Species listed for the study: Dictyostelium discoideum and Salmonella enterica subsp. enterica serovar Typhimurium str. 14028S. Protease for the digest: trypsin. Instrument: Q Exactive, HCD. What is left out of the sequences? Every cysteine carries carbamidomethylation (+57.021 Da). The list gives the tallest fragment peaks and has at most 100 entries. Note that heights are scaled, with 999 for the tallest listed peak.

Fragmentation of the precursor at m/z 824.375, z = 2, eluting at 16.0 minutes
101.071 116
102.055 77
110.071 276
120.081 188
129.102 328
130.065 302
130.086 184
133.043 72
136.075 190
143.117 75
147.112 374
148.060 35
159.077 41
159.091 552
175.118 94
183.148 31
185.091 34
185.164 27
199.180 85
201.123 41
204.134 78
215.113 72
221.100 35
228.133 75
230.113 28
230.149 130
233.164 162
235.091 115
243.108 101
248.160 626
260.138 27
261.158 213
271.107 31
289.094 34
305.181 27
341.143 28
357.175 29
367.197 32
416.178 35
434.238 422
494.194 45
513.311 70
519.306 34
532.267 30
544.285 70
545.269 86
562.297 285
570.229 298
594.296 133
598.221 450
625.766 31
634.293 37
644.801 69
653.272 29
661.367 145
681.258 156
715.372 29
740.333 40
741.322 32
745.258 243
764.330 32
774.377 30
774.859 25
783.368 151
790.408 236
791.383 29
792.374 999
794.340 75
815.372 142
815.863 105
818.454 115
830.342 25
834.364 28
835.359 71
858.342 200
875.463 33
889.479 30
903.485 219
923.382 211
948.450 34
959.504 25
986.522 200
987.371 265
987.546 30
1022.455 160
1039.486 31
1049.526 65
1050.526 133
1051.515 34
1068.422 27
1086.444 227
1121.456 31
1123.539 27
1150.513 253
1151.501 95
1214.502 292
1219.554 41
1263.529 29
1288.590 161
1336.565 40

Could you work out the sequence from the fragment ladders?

The precursor, m/z 824.375 with charge state 2+, has neutral mass 1646.735 Da.

y series, read from the C-terminus, starting from water plus a proton (19.018):
y1 147.112: +128.094 = K
y2 248.160: +101.048 = T
y3 434.238: +186.078 = W
y4 562.297: +128.059 = Q
y5 661.367: +99.070 = V
y6 790.408: +129.041 = E
y7 903.485: +113.077 = L/I
y8 1050.526: +147.041 = M(+15.99)
MH+ - last y ion: 597.22 = a gap (residues unknown)

From a start of one proton (1.007), the b ions read from the N-terminal end:
b(n) 598.221: +597.214 = a gap (residues unknown)
b(n) 745.258: +147.037 = M(+15.99)
b(n) 858.342: +113.084 = L/I
b(n) 987.371: +129.029 = E
b(n) 1086.444: +99.073 = V
b(n) 1214.502: +128.058 = Q
From: last b ion; to: whole peptide (MH+ - H2O); difference: 415.23 = a gap (residues unknown)

So far the sequence reads [597.214 Da]M[Oxidation]LEVQWTK, with masses in place of the unread parts. Leu and Ile weigh the same, so both are written L.

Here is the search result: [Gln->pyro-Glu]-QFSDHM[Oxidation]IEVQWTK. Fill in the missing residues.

The gap of 597.214 is [Gln->pyro-Glu]-QFSDH, calculated 597.218.
Calculated mass 1646.740 Da; observed 1646.735 Da.

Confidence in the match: almost certain, 99%
Fragment assignments: imm. Q (101.07) | imm. E (102.06) | imm. H (110.07) | imm. F (120.08) | y1-H2O (129.10) | y1-NH3 (130.09) | y1 (147.11) | imm. W (159.09) | internal-VQ (228.13) | y2-H2O (230.15) | y2 (248.16) | internal-EVQ (357.18) | y3 (434.24) | b8²⁺ (494.19) | y4-H2O (544.29) | y4-NH3 (545.27) | y4 (562.30) | a5 (570.23) | y9²⁺ (594.30) | b5 (598.22) | y5 (661.37) | b6-CH4SO (681.26) | b6 (745.26) | y6 (790.41) | precursor-CH4SO²⁺ (792.37) | b7-CH4SO (794.34) | precursor-H2O²⁺ (815.37) | precursor-NH3²⁺ (815.86) | a7 (830.34) | b7 (858.34) | y7 (903.49) | b8-CH4SO (923.38) | y8-CH4SO (986.52) | b8 (987.37) | b9-CH4SO (1022.46) | y8 (1050.53) | b9 (1086.44) | b10-CH4SO (1150.51) | b10 (1214.50)